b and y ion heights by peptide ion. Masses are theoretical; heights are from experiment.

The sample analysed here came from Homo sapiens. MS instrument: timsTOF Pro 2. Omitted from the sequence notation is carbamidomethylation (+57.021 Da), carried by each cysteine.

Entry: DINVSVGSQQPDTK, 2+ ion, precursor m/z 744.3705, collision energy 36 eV
• 343.161 → 79 = b3
• 460.240 → 84 = y4
• 716.357 → 40 = y6
• 860.411 → 100 = y8
• 1145.580 → 56 = y11

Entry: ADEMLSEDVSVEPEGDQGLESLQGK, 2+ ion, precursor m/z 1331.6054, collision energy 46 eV
• 332.193 → 100 = y3
• 532.309 → 58 = y5
• 647.271 → 49 = b6
• 661.352 → 95 = y6
• 891.340 → 77 = b8
• 1074.543 → 58 = y10
• 1077.440 → 49 = b10
• 1176.509 → 72 = b11
• 1260.607 → 44 = y12
• 1357.659 → 48 = y13
• 1486.702 → 9 = y14

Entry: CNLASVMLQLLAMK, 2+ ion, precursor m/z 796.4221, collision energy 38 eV
• 275.081 → 100 = b2
• 278.153 → 33 = y2
• 349.190 → 50 = y3
• 388.165 → 91 = b3
• 459.202 → 94 = b4
• 462.274 → 58 = y4
• 546.234 → 63 = b5
• 575.359 → 36 = y5
• 645.302 → 48 = b6
• 703.417 → 56 = y6
• 776.343 → 57 = b7
• 816.501 → 51 = y7
• 889.427 → 60 = b8
• 947.542 → 78 = y8
• 1046.610 → 62 = y9
• 1130.570 → 39 = b10
• 1133.642 → 73 = y10
• 1204.679 → 61 = y11
• 1317.763 → 28 = y12

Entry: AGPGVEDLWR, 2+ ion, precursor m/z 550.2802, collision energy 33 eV
• 361.198 → 65 = y2
• 382.208 → 9 = b5
• 474.282 → 41 = y3
• 589.309 → 72 = y4
• 718.352 → 100 = y5
• 817.420 → 54 = y6
• 874.442 → 45 = y7
• 971.495 → 50 = y8
• 1028.516 → 19 = y9

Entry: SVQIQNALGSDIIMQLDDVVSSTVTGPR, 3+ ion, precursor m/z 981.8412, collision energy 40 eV
• 272.172 → 100 = y2
• 315.166 → 85 = b3
• 329.193 → 87 = y3
• 428.250 → 84 = b4
• 430.241 → 77 = y4
• 529.309 → 86 = y5
• 556.309 → 29 = b5
• 630.357 → 95 = y6
• 670.352 → 49 = b6
• 717.389 → 51 = y7
• 737.381 → 80 = y14 2+
• 741.389 → 52 = b7
• 802.901 → 90 = y15 2+
• 804.421 → 91 = y8
• 854.473 → 85 = b8
• 903.489 → 90 = y9
• 1002.558 → 70 = y10
• 1113.553 → 85 = b11
• 1117.585 → 85 = y11
• 1226.638 → 84 = b12
• 1232.612 → 39 = y12
• 1258.637 → 80 = y24 2+
• 1345.696 → 49 = y13
• 1598.821 → 11 = b15

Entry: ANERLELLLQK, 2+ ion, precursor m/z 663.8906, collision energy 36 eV
• 275.171 → 83 = y2
• 388.255 → 47 = y3
• 501.340 → 32 = y4
• 713.358 → 67 = b6
• 826.442 → 47 = b7
• 856.550 → 100 = y7
• 939.526 → 63 = b8
• 1012.651 → 30 = y8
• 1052.610 → 99 = b9
• 1180.668 → 41 = b10

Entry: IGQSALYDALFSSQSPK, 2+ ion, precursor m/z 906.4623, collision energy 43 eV
• 244.166 → 43 = y2
• 299.171 → 50 = b3
• 331.198 → 75 = y3
• 457.241 → 49 = b5
• 459.256 → 20 = y4
• 546.288 → 23 = y5
• 570.325 → 50 = b6
• 633.320 → 40 = y6
• 733.388 → 27 = b7
• 780.389 → 49 = y7
• 848.415 → 16 = b8
• 893.473 → 43 = y8
• 919.452 → 23 = b9
• 964.510 → 100 = y9
• 1032.536 → 18 = b10
• 1079.537 → 30 = y10
• 1242.600 → 8 = y11
• 1266.636 → 26 = b12
• 1355.684 → 35 = y12
• 1426.721 → 19 = y13
• 1513.753 → 40 = y14

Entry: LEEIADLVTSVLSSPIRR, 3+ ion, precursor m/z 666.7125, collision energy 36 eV
• 243.134 → 37 = b2
• 372.177 → 100 = b3
• 485.261 → 55 = b4
• 541.357 → 38 = y4
• 558.330 → 56 = y10 2+
• 607.864 → 41 = y11 2+
• 628.389 → 62 = y5
• 664.406 → 45 = y12 2+
• 715.421 → 56 = y6
• 721.920 → 41 = y13 2+
• 757.438 → 94 = y14 2+
• 813.981 → 50 = y15 2+
• 828.505 → 48 = y7
• 878.502 → 58 = y16 2+
• 927.573 → 18 = y8
• 943.023 → 42 = y17 2+
• 1014.605 → 20 = y9
• 1115.653 → 7 = y10
• 1214.722 → 58 = y11

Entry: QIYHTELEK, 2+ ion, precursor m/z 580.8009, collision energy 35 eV
• 276.155 → 75 = y2
• 405.213 → 40 = b3
• 542.272 → 44 = b4
• 643.320 → 52 = b5
• 756.389 → 100 = y6
• 772.362 → 39 = b6
• 885.446 → 60 = b7
• 919.452 → 74 = y7
• 1014.489 → 37 = b8

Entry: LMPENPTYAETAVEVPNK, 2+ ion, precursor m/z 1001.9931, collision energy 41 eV
• 358.208 → 100 = y3
• 457.277 → 51 = y4
• 471.227 → 55 = b4
• 585.270 → 43 = b5
• 586.320 → 61 = y5
• 682.323 → 61 = b6
• 857.473 → 21 = y8
• 946.434 → 27 = b8
• 1057.552 → 10 = y10
• 1247.561 → 29 = b11
• 1418.716 → 44 = y13

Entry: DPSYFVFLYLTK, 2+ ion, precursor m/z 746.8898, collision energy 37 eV
• 300.119 → 52 = b3
• 361.245 → 62 = y3
• 463.182 → 72 = b4
• 524.308 → 100 = y4
• 610.251 → 33 = b5
• 637.392 → 58 = y5
• 784.460 → 40 = y6
• 856.388 → 81 = b7
• 883.529 → 62 = y7
• 1030.597 → 52 = y8
• 1193.661 → 62 = y9

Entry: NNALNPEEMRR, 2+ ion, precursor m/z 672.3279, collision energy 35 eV
• 229.093 → 87 = b2
• 300.130 → 63 = b3
• 331.220 → 54 = y2
• 413.214 → 100 = b4
• 462.261 → 40 = y3
• 527.257 → 43 = b5
• 591.303 → 46 = y4
• 624.310 → 60 = b6
• 720.346 → 12 = y5
• 817.398 → 38 = y6
• 931.441 → 38 = y7
• 1044.526 → 61 = y8

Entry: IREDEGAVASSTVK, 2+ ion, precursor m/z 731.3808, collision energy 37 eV
• 347.229 → 71 = y3
• 514.262 → 100 = b4
• 521.293 → 56 = y5
• 771.363 → 63 = b7
• 870.432 → 24 = b8
• 941.469 → 54 = b9
• 948.500 → 79 = y10